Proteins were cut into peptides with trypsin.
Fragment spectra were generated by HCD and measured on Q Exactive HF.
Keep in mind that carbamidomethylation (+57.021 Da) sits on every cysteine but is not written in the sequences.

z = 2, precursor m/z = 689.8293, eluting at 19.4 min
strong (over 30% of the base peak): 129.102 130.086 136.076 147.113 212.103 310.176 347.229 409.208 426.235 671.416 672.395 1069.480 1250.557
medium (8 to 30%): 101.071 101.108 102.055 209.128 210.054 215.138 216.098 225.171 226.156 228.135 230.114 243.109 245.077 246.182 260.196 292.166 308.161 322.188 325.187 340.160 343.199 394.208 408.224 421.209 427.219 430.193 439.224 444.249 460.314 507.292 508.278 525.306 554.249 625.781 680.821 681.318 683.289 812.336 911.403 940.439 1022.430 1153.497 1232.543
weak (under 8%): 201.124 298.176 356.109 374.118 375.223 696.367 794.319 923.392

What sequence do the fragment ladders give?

The precursor ion at m/z 689.8293 carries charge 2+, so its neutral mass is 1377.644 Da.

Stepping through the y ions from the C-terminus, beginning from water plus a proton (19.018):
y1 147.113: +128.095 = K
y2 310.176: +163.063 = Y
y3 439.224: +129.048 = E
y4 554.249: +115.025 = D
y5 683.289: +129.040 = E
y6 812.336: +129.047 = E
y7 911.403: +99.067 = V
y9 1153.497: +242.094 = a gap consistent with N + Q
y10 1250.557: +97.060 = P
From the end of the y ladder to the whole peptide (MH+): 128.09 = K

b series read N-terminus first; origin at a proton (1.007):
b2 226.156: +225.149 = a gap consistent with K + P
b(n) 696.367: +470.211 = an unread stretch
b(n) 940.439: +244.072 = a gap consistent with D + E, or M(+15.99) + P
b(n) 1069.480: +129.041 = E
b(n) 1232.543: +163.063 = Y
From: last b ion; to: whole peptide (MH+ - H2O); difference: 128.10 = K

These singly charged ions give only part of the sequence: KP{242.094}VEEDEYK.

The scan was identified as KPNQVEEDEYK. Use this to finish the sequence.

242.094: NQ, 242.102 by calculation
The whole peptide comes to 1377.641 Da, against 1377.644 measured.

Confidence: 0.99
Ions assigned:
* 147.11 = y(1)
* 310.18 = y(2)
* 439.22 = y(3)
* 554.25 = y(4)
* 683.29 = y(5)
* 812.34 = y(6)
* 911.40 = y(7)
* 1153.50 = y(9)
* 1250.56 = y(10)
* 625.78 = y(10) 2+
* 226.16 = b(2)
* 696.37 = b(6)
* 940.44 = b(8)
* 1069.48 = b(9)
* 1232.54 = b(10)
* 129.10 = y(1)-H2O
* 130.09 = y(1)-NH3
* 292.17 = y(2)-H2O
* 421.21 = y(3)-H2O
* 794.32 = y(6)-H2O
* 1022.43 = y(8)-NH3
* 209.13 = b(2)-NH3
* 322.19 = b(3)-H2O
* 101.11 = a(1)
* 680.82 = precursor-H2O 2+
* 681.32 = precursor-NH3 2+
* 212.10 = internal PN
* 228.14 = internal QV
* 243.11 = internal NQ
* 245.08 = internal ED
* 340.16 = internal PNQ
* 356.11 = internal EED-H2O
* 374.12 = internal EED
* 101.07 = imm(Q)
* 102.06 = imm(E)
* 136.08 = imm(Y)